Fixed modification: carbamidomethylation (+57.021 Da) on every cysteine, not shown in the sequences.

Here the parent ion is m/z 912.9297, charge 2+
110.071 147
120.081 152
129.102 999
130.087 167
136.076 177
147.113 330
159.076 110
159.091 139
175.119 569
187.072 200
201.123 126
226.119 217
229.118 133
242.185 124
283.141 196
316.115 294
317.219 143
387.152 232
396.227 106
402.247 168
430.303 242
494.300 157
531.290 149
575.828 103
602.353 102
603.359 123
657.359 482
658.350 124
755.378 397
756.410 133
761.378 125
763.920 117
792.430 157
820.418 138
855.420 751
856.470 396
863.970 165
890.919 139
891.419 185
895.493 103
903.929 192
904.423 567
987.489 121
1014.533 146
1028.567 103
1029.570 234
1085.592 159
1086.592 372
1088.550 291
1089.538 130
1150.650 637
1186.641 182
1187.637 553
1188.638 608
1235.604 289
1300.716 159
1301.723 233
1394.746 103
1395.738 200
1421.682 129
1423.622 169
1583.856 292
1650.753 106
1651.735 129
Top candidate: DAEAWFTSRTEELNR (prob. 0.99)
Elemental formula: C78H117N23O28; Theoretical neutral mass: 1823.8438 Da; Mass error: +0.6 ppm; Intensity explained: 32%; Backbone bonds with an ion: 8 of 14; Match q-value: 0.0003; Protein's organism: Homo sapiens; Measured neutral mass: 1823.845 Da
Fragment ions:
ion	m/z
y1+	175.119
y3+	402.247
y4+	531.290
y6+	761.378
y12++	755.378
y14++	855.420
b2+	187.072
b3+	316.115
b4+	387.152
b12+	1423.622
b14+	1650.753
y8-NH3+	987.489
y10-NH3+	1235.604
y11-NH3+	1421.682
a2+	159.076
prec-H2O++	903.929
prec-NH3++	904.423
immonium F	120.081
immonium W	159.091

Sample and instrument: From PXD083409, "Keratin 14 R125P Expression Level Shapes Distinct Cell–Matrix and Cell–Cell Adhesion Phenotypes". The biological material was derived from Homo sapiens. The peptides result from digestion with trypsin. Instrument of acquisition: Q Exactive HF.